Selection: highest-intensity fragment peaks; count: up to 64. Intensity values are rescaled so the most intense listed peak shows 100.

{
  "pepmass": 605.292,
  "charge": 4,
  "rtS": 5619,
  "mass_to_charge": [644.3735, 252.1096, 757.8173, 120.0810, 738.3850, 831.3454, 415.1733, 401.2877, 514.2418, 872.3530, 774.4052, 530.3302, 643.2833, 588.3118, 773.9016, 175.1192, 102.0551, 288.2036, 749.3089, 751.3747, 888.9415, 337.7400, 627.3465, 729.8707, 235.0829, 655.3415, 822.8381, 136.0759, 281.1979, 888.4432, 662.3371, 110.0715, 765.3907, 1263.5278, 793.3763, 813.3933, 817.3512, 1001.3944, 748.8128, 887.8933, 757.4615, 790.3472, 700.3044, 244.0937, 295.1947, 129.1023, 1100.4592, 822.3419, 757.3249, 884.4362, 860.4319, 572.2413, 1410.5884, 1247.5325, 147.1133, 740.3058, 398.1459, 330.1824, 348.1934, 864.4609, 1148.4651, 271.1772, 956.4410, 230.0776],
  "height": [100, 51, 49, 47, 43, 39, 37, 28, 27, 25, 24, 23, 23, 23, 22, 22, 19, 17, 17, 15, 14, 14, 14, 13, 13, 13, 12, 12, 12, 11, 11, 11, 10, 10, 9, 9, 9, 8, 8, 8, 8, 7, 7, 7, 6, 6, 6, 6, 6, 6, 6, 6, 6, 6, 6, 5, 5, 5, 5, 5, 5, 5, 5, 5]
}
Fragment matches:
102.06 → Imm-E
110.07 → Imm-H
120.08 → Imm-F
136.08 → Imm-Y
175.12 → y1
230.08 → internal GGD
235.08 → b2-17
244.09 → internal NE
252.11 → b2
271.18 → y2-17
288.20 → y2
398.15 → b3-17
401.29 → y3
415.17 → b3
514.24 → b4
530.33 → y4
627.35 → y5-17
643.28 → b5
644.37 → y5
700.30 → b6
729.87 → y12-17^2
738.39 → y12^2
740.31 → b7-17
748.81 → b14-18^2
749.31 → b14-17^2
757.32 → b7
757.46 → y6
757.82 → b14^2
765.39 → y13-17^2
773.90 → y13^2
774.41 → y13^2 13C
822.34 → b15-18^2
822.84 → b15-17^2
831.35 → b15^2
872.35 → b8
887.89 → b16^2
888.44 → y16^2
888.94 → y16^2 13C
Possible peptides:
1. NHYVEGGDAGNREN(deam)FINELIR - about even
2. NHYVEGGDAGN(deam)RENFINELIR - about even

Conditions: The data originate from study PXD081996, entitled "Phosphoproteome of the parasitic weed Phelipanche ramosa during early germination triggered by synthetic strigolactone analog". Phenol protein extraction with phosphatase inhibitors, SP3 trypsin digestion, TiO2 phosphopeptide enrichment; nanoLC (PepMap Neo C18, 120 min gradient) on Orbitrap Exploris 240, data-dependent HCD, label-free. Recorded for this sample: organism: Phelipanche ramosa; material: seeds. Cleaved with trypsin. Tandem mass spectra were obtained on Orbitrap Exploris 240 by means of HCD fragmentation.